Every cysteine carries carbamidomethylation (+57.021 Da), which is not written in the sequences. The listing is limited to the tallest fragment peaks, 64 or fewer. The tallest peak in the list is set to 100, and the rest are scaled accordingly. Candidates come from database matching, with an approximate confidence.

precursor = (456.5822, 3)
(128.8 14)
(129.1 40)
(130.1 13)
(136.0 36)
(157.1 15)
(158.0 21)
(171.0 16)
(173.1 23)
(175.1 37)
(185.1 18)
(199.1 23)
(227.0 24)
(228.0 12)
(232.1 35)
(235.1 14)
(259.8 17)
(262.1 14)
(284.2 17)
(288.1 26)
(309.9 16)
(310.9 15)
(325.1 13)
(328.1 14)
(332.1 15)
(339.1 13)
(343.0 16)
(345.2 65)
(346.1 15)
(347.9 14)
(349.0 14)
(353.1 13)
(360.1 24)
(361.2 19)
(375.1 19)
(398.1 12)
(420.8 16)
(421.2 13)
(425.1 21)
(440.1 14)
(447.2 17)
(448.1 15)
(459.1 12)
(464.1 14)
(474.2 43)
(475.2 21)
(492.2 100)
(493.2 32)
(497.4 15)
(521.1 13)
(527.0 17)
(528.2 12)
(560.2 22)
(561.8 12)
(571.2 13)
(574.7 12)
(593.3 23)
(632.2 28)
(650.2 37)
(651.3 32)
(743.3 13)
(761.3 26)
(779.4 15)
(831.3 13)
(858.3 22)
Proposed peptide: KVYTPEGTFLGR [99%]
Chemical formula: C63H98N16O18
Theoretical neutral mass: 1366.7245 Da
Precursor mass error: +0.2 ppm
Share of listed intensity explained: 37%
Bonds covered: 6 of 11
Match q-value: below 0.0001
Protein's organism: Trichodesmium erythraeum
Precursor neutral mass: 1366.725 Da
Residues the ladder does not order: K1-P5, T8-F9
Matched peaks: 175.1 -> y1 | 232.1 -> y2 | 345.2 -> y3 | 173.1 -> y3^2 | 593.3 -> y5 | 650.2 -> y6 | 779.4 -> y7 | 360.1 -> b6^2 | 158.0 -> y1-NH3 | 328.1 -> y3-NH3 | 474.2 -> y4-H2O or b4-H2O | 492.2 -> y4 or b4 | 571.2 -> y10^2 or b5-H2O | 858.3 -> b8-H2O or y8-H2O | 136.0 -> immonium Y

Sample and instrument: The sample was sourced from Trichodesmium erythraeum IMS101. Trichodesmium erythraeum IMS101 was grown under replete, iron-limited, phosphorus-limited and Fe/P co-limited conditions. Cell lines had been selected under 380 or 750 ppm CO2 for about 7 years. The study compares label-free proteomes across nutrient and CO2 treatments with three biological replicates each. Experimental condition: strain: IMS101. The protease used was trypsin. Acquisition was done on Orbitrap Fusion. The fragment scans are low resolution (about ±0.5 m/z).